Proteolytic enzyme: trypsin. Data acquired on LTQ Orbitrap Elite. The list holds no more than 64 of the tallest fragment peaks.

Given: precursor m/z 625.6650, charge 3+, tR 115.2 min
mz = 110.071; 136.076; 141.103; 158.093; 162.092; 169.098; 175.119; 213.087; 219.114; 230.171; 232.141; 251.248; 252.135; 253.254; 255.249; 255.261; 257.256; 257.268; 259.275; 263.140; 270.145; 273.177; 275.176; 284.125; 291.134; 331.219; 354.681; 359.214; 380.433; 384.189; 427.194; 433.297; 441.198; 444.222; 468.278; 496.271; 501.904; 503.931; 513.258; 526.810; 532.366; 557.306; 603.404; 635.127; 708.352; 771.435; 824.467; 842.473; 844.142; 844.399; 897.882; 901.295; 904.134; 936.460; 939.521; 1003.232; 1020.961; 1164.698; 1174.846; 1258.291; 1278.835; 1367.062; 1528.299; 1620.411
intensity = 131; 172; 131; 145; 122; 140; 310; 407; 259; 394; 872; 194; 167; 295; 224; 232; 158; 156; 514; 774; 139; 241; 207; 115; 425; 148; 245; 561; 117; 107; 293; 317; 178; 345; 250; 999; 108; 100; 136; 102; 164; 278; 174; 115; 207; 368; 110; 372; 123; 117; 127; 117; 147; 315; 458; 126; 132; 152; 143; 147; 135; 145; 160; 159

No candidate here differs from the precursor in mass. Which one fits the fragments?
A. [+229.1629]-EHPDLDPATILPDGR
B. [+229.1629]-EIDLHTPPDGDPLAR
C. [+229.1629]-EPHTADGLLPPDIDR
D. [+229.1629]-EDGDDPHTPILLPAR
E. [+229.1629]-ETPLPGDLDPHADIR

Answer: A, [+229.1629]-EHPDLDPATILPDGR.

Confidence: 99%
Labelled peaks:
- y1, 175.119
- y2, 232.141
- y4, 444.222
- y5, 557.306
- y7, 771.435
- y8, 842.473
- y9, 939.521
- b1, 359.214
- b2, 496.271
- b4, 708.352
- b4^2, 354.681
- b6, 936.460
- y1-17, 158.093
- y4-17, 427.194
- y8-18, 824.467
- a1, 331.219
- a2, 468.278
- internal PA-28, 141.103
- internal PA, 169.098
- internal PD, 213.087
- internal PAT-18, 252.135
- internal PAT, 270.145
- internal DPA, 284.125
- internal PDLD, 441.198
- H immonium, 110.071
- tag ion, 230.171